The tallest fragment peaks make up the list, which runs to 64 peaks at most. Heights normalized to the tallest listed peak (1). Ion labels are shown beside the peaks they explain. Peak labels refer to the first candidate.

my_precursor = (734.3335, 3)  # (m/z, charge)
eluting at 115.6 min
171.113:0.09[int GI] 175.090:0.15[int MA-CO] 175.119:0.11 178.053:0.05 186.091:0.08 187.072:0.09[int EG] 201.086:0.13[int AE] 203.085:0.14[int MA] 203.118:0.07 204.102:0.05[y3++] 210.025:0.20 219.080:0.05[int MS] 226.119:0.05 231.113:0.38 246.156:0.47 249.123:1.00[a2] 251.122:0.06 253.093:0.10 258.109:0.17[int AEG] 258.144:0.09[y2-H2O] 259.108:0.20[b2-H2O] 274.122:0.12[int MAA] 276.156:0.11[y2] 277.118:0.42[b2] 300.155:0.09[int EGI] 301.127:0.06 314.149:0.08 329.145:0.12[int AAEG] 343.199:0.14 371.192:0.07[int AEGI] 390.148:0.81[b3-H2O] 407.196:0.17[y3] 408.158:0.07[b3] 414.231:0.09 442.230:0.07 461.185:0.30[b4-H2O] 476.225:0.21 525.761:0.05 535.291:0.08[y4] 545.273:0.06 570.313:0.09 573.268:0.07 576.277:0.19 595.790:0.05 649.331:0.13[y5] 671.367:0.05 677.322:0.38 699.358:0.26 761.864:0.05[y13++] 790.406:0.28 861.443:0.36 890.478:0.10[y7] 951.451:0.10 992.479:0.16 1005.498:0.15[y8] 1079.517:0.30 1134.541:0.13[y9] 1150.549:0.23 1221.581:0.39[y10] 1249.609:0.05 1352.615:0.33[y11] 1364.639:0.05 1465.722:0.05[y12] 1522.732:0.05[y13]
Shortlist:
  EFMAAEGIMSEDQLNKMEK 99%
Modifications: none
Precursor mass error: -2.9 ppm
Explained intensity: 54%
Backbone bonds with an ion: 13 of 18
Protein match: pyruvate dehydrogenase (acetyl-transferring) (LtaPh_1813400, A0A640KF87)
Position in protein: 313-331
Precursor neutral mass: 2199.979 Da
Order not fixed by the main ion series: E1-F2, A4-E6, Q13-L14, E18-K19
Likely co-fragmented peptide: RNWLEHDVASMALTSQDAR (3+, m/z 734.02): y1 (175.119), y2 (246.156), b4 (570.313), y5 (576.277), y6 (677.322), b5 (699.358), y7 (790.406), y8 (861.443), y9 (992.479), y10 (1079.517), y11 (1150.549), y13 (1364.639)

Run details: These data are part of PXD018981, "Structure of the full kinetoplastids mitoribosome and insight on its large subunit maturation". Species in the dataset: Leishmania tarentolae and Trypanosoma cruzi cruzi. Proteins were proteolysed with trypsin. Acquisition details: instrument Q Exactive, fragmentation HCD.